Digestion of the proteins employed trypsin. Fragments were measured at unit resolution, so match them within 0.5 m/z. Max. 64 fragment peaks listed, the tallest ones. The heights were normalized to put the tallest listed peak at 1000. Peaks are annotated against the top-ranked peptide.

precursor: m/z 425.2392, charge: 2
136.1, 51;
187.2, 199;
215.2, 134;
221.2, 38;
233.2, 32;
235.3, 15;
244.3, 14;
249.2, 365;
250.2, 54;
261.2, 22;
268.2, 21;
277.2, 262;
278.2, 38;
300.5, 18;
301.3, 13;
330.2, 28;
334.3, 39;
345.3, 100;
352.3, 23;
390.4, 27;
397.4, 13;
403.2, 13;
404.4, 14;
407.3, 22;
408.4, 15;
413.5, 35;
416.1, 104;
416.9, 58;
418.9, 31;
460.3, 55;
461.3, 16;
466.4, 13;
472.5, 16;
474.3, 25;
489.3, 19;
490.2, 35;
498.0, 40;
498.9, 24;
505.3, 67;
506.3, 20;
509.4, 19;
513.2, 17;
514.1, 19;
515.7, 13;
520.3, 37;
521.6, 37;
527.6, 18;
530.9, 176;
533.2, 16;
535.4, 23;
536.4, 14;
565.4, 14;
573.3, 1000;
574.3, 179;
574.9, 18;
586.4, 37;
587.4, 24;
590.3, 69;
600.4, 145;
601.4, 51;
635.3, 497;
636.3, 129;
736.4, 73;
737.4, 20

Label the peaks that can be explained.
| m/z | ion |
|---|---|
| 345.3 | y3 |
| 460.3 | y4 |
| 573.3 | y5 |
| 736.4 | y6 |
| 277.2 | b2 |
| 390.4 | b3 |
| 505.3 | b4 |
| 249.2 | a2 |
| 416.1 | p-H2O++ |
| 136.1 | imm. Y |
| 461.3 | y4 isotope |
| 506.3 | b4 isotope |
| 574.3 | y5 isotope |
| 737.4 | y6 isotope |

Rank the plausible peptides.
LYLDPTK
Confidence: 90%
Competing matches: none in contention

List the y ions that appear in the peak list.
y3, y4, y5 and y6.

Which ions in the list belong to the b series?
b2, b3 and b4.

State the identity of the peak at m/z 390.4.
m/z 390.4 is labelled b3, which refers to the first 3 residues (LYL), charge 1+.

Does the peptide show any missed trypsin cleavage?
There are none.